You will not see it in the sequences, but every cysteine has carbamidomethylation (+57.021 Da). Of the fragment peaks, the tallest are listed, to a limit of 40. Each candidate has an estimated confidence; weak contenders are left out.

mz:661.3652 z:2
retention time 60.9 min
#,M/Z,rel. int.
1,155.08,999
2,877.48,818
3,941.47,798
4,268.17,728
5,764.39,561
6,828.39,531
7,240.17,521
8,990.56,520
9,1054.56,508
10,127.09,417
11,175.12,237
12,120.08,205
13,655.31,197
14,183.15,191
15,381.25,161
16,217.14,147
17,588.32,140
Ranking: {"GPIILEM(+15.99)LTYR": 0.99}
Modifications: oxidation on M7 | Molecular formula: C60H100N14O17S | Mass error: +3.5 ppm | Bond coverage: 5 of 10 | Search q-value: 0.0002 | Protein: Pyruvate dehydrogenase E1 component subunit alpha (pdhA, Q57D10) | Protein positions: 255-265 | Order not shown by the fragments: G1-P2, E6-Y10
Annotation: [(127.09, "a2"), (155.08, "b2"), (175.12, "y1"), (240.17, "a3"), (268.17, "b3"), (381.25, "b4"), (764.39, "y6-CH4SO"), (828.39, "y6"), (877.48, "y7-CH4SO"), (990.56, "y8-CH4SO"), (1054.56, "y8")]

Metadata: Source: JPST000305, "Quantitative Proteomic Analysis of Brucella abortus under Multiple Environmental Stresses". Species sampled: Brucella abortus. Brucella abortus was exposed for 3 h to seven single stresses (serum, nutrient starvation, acid/heat/salt/osmotic, peroxide/nitric oxide, oxygen deficiency, iron limitation, polymyxin B) and a combined multi-stress, then compared with a control grown in tryptic soy broth. Label-free proteomics quantified the proteome changes, with two biological and two technical replicates per condition. Sample details: strain: 104-M; material: cells. The proteins had been digested by trypsin. Which instrument? Q Exactive.